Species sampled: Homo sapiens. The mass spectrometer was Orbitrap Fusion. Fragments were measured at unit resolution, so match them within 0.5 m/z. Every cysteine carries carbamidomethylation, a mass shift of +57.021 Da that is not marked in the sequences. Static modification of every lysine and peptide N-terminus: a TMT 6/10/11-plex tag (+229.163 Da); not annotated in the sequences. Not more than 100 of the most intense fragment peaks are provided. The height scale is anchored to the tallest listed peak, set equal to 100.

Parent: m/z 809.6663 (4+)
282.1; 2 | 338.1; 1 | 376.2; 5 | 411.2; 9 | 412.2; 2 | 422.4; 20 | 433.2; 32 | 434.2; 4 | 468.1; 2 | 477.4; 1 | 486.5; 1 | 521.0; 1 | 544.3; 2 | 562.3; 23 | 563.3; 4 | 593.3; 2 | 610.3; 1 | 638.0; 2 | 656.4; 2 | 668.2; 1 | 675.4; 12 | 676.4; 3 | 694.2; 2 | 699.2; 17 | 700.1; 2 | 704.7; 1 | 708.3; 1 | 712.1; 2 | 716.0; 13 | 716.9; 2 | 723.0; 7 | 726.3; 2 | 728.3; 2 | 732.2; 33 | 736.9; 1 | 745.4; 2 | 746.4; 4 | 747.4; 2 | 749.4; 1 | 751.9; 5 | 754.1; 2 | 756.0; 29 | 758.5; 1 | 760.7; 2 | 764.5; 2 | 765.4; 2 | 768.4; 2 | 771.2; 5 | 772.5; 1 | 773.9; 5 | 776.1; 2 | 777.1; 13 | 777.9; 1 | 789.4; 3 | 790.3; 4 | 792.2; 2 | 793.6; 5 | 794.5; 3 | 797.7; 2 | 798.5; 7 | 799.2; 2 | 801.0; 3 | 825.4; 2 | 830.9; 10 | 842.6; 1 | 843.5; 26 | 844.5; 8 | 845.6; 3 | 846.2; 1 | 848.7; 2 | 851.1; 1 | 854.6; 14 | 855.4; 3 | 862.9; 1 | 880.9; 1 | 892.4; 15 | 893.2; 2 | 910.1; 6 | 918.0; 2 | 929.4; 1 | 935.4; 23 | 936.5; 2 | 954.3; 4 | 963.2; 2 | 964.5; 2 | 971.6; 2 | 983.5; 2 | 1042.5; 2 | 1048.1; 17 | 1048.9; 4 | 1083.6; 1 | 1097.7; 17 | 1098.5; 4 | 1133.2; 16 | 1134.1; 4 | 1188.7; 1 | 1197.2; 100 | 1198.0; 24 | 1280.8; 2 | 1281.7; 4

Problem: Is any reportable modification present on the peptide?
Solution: Yes, list phosphorylation on S2 and oxidation on M14.

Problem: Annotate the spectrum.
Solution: 376.2 is y1 +K, 433.2 is y2 +G, 562.3 is y3 +E, 675.4 is y4 +L, 746.4 is y5 +A, 843.5 is y6 +P, 422.4 is y6^2+, 468.1 is b2 +AS[+79.9663], 716.0 is b10^2+, 910.1 is b13^2+ +PYQ, 983.5 is b14^2+ +M[+15.9949], 1048.1 is b15^2+ +E, 1097.7 is b16^2+ +V, 1133.2 is b17^2+ +A, 1197.2 is b18^2+ +Q, 825.4 is y6-H2O, 935.4 is b7-H3PO4, 892.4 is a6, 434.2 is y2 M+1, 563.3 is y3 M+1, 676.4 is y4 M+1, 747.4 is y5 M+1, 844.5 is y6 M+1, 936.5 is b7-H3PO4 M+1

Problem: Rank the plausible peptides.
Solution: AS[+79.9663]PEPELQLRPYQM[+15.9949]EVAQPALEGK
How sure: 99%

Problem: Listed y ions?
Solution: y1, y2, y3, y4, y5 and y6.

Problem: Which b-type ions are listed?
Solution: b2, b10, b13, b14, b15, b16, b17 and b18.

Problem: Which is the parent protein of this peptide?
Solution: Interferon-induced helicase C domain-containing protein 1 (IFIH1, Q9BYX4), residues 300 to 323.